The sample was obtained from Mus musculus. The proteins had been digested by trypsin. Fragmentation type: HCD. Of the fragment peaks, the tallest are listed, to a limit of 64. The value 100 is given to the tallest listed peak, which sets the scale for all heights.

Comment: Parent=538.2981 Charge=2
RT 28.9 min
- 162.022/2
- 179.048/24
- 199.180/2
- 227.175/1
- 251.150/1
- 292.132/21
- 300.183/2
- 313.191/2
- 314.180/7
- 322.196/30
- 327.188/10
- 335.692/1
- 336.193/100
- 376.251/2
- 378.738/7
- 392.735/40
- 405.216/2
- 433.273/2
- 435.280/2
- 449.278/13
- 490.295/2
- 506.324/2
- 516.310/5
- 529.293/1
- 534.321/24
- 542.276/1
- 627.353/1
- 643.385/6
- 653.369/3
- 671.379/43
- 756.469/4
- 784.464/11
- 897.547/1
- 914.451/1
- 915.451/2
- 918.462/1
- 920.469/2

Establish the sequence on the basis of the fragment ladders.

For precursor m/z 538.2981 and charge 2+: neutral mass 1074.582 Da.

y series from the C-terminal end, starting value H2O + H+ (19.018):
y1 179.048: +160.030 = C(+57.02)
y2 292.132: +113.084 = L/I
y3 405.216: +113.084 = L/I
y4 542.276: +137.060 = H
Subtracting the last y ion from MH+: 533.31 = possibly Q + T, after taking off the terminal +304.21 (order not shown)

b-ion ladder, read starting at the N-terminus, from a single proton (1.007):
b1 376.251: +375.244 = A with the terminal +304.21
b2 433.273: +57.022 = G
b3 534.321: +101.048 = T
b4 671.379: +137.058 = H
b5 784.464: +113.085 = L/I
b6 897.547: +113.083 = L/I
From the last b ion up to MH+ less water: 160.03 = C(+57.02)

Calculated mass 1074.582 Da; matched peptide [+304.2071]-AGTHILC[+57.0215]. The ladders do not distinguish L from I.

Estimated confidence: 99%
Assigned peaks: 336.19 -> b4++; 671.38 -> b4; 392.74 -> b5++; 534.32 -> b3; 179.05 -> y1; 292.13 -> y2; 449.28 -> b6++; 784.46 -> b5; 327.19 -> b4-H2O++; 643.39 -> a4; 516.31 -> b3-H2O; 756.47 -> a5; 653.37 -> b4-H2O; 433.27 -> b2; 506.32 -> a3; 199.18 -> internal IL-CO; 376.25 -> b1; 405.22 -> y3; 227.18 -> internal IL; 897.55 -> b6; 542.28 -> y4; 529.29 -> prec-H2O++; 251.15 -> internal HI